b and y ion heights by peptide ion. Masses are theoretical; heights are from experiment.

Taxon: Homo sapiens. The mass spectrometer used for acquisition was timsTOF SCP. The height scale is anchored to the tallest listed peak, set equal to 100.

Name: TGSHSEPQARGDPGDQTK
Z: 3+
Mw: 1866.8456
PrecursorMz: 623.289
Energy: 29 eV
peak_list:
- [248.1605, 50, "y2"]
- [470.1994, 43, "b5"]
- [612.2736, 100, "b12^2+"]
- [635.3127, 54, "y12^2+"]
- [645.3203, 40, "y6"]
- [743.3500, 64, "y14^2+"]
- [746.8242, 53, "b15^2+"]
- [810.8535, 50, "b16^2+"]
- [811.8795, 68, "y15^2+"]

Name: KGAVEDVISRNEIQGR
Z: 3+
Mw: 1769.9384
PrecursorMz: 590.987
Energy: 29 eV
peak_list:
- [356.2292, 65, "b4"]
- [473.2831, 37, "y4"]
- [480.2545, 74, "y8^2+"]
- [528.2958, 27, "b10^2+"]
- [536.7965, 39, "y9^2+"]
- [585.3173, 46, "b11^2+"]
- [586.3307, 76, "y10^2+"]
- [600.2988, 29, "b6"]
- [602.3256, 52, "y5"]
- [643.8442, 31, "y11^2+"]
- [699.3672, 42, "b7"]
- [706.3806, 57, "b13^2+"]
- [708.3655, 42, "y12^2+"]
- [716.3686, 31, "y6"]
- [757.8997, 65, "y13^2+"]
- [793.4183, 20, "y14^2+"]
- [821.9290, 100, "y15^2+"]
- [872.4697, 25, "y7"]
- [899.4833, 26, "b9"]

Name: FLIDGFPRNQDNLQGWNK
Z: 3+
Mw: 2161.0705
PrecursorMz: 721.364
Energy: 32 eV
peak_list:
- [261.1557, 11, "y2"]
- [261.1598, 77, "b2"]
- [489.2708, 65, "b4"]
- [693.3607, 27, "b6"]
- [735.3658, 50, "y12^2+"]
- [837.4108, 82, "y14^2+"]
- [894.9243, 61, "y15^2+"]
- [951.4663, 100, "y16^2+"]
- [951.4683, 52, "b16^2+"]
- [1008.0083, 66, "y17^2+"]
- [1469.7244, 6, "y12"]

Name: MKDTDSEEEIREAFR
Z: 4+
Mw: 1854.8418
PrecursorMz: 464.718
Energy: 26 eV
peak_list:
- [322.1874, 36, "y2"]
- [339.6418, 54, "b6^2+"]
- [339.6877, 63, "y5^2+"]
- [375.1697, 35, "b3"]
- [393.2245, 32, "y3"]
- [396.2298, 50, "y6^2+"]
- [460.7511, 62, "y7^2+"]
- [468.6844, 35, "b8^2+"]
- [476.2173, 27, "b4"]
- [522.2671, 14, "y4"]
- [525.2723, 100, "y8^2+"]
- [589.7936, 56, "y9^2+"]
- [591.2443, 30, "b5"]
- [633.3097, 39, "y10^2+"]
- [678.2763, 18, "b6"]
- [678.3682, 25, "y5"]
- [690.8231, 30, "y11^2+"]
- [741.3470, 17, "y12^2+"]
- [798.8605, 33, "y13^2+"]

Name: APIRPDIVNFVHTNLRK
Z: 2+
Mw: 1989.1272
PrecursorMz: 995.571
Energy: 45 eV
peak_list:
- [438.2823, 34, "b4"]
- [530.3409, 100, "y4"]
- [650.3621, 26, "b6"]
- [1014.5844, 20, "y8"]
- [1222.6942, 27, "b11"]

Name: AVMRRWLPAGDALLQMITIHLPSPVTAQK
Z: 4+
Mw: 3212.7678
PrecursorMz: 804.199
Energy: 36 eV
peak_list:
- [346.2085, 32, "y3"]
- [447.2562, 50, "y4"]
- [470.7767, 48, "y9^2+"]
- [539.3062, 48, "y10^2+"]
- [627.3322, 84, "b11^2+"]
- [643.3774, 34, "y6"]
- [646.3721, 33, "y12^2+"]
- [730.4094, 45, "y7"]
- [827.4622, 100, "y8"]
- [839.9641, 47, "b15^2+"]
- [905.4844, 60, "b16^2+"]
- [940.5462, 16, "y9"]
- [1012.5502, 52, "b18^2+"]
- [1069.0923, 39, "b19^2+"]
- [1077.6051, 50, "y10"]